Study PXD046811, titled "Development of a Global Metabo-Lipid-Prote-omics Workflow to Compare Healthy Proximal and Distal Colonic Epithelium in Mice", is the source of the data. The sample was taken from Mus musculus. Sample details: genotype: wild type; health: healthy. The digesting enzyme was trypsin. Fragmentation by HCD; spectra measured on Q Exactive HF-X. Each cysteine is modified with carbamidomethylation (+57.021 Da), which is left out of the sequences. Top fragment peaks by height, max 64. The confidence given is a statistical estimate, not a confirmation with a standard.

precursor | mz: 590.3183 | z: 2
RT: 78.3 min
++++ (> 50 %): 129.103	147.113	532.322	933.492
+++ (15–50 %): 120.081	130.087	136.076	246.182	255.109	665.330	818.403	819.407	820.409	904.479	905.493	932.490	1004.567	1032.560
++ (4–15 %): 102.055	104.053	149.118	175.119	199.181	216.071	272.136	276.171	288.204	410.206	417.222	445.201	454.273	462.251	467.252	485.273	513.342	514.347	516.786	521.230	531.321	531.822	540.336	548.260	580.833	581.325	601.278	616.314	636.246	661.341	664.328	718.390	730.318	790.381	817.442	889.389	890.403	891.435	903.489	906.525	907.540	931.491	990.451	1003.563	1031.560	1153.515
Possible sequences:
1) FKWWGLQSK	almost certain
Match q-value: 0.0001
Source protein: Phosphatidylinositol transfer protein beta isoform (Pitpnb, P53811)
Taxon: Mus musculus
Stretches of unproven order: W4-S8
Peak annotations: 120.08 immonium F, 129.10 y1-H2O, 130.09 y1-NH3, 147.11 y1, 276.17 b2, 462.25 b3, 516.79 y8++, 718.39 y6, 1032.56 y8
Likely co-fragmented peptide: RMSPEEFTEIMNQR (3+, m/z 589.94): 175.12 y1, 417.22 y3, 548.26 y4, 601.28 b5, 730.32 b6, 891.44 y7